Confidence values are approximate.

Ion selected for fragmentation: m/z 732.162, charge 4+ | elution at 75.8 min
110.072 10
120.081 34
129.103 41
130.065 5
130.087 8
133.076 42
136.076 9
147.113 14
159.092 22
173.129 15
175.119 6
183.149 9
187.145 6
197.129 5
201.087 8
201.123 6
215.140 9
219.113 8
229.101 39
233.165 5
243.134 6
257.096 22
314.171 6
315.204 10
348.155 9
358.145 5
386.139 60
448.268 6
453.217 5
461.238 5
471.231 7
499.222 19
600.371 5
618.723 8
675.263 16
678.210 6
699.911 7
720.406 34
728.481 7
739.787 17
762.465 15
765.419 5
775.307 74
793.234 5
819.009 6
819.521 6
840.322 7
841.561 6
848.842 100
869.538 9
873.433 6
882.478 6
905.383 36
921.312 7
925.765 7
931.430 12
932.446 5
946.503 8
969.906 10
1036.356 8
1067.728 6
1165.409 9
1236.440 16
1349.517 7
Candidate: SIKHPNYNSFTINNDILLIKLATPAK - high
PTMs: none | Intensity explained: 23% | Cleavages seen: 11 of 25 | From protein: chymotrypsin (ctrb.1, Q7SX97) | Position in protein: 106-131 | Taxon: Danio rerio | Neutral mass: 2924.619 Da | Order not shown by the fragments: S1-I2, K3-F10, N13-D15, L21-T23, P24-A25
Assigned peaks:
mz,ion
147.113,y1
315.204,y3
600.371,y6
728.481,y7
841.561,y8
1067.728,y10
762.465,y14(2+)
819.009,y15(2+)
869.538,y16(2+)
201.123,b2
873.433,b15(2+)
129.103,y1-H2O
130.087,y1-NH3
448.268,b4-H2O
173.129,a2
110.072,imm H
120.081,imm F
136.076,imm Y

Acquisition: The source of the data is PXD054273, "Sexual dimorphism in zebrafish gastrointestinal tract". Organism of origin: Danio rerio. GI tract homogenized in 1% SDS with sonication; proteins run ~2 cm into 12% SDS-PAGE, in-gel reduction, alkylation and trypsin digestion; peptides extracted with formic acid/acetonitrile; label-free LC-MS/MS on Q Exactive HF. Recorded for this sample: material: gastrointestinal tract. Cleaved with trypsin. Fragmentation: HCD; instrument: Q Exactive HF.